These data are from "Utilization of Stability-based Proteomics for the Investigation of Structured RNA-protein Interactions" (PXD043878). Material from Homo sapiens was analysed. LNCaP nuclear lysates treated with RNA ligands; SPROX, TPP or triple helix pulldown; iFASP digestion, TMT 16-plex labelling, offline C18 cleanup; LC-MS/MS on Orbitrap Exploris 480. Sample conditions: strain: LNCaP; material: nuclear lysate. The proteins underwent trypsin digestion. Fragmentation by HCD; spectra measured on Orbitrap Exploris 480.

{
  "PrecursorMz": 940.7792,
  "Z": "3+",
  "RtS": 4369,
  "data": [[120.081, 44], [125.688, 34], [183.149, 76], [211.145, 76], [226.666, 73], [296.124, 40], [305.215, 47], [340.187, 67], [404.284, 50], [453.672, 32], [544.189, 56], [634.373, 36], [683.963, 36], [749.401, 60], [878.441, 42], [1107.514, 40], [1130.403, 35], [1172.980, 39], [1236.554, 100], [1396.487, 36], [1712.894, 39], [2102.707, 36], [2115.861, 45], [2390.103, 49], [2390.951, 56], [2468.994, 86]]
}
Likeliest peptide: [+304.2071]-VTEDENDEPIEIPSEDDGTVLLS
Estimated confidence: strong
Could also be: n/a
Mods: a TMTpro tag on the N-terminus
Chemical formula: C113[13C]7H191N25[15N]2O50
Explained intensity: 37%
Protein: TAR DNA-binding protein 43 (TARDBP, Q13148)
Position in protein: 7-29
Order taken from the database: T2-E3, N6-D7, P9-S23
Identified fragments: 305.215 whole tag, 340.187 internal EPI, 404.284 b1, 544.189 internal PSEDD, 634.373 b3, 749.401 b4, 878.441 b5, 1107.514 b7, 1236.554 b8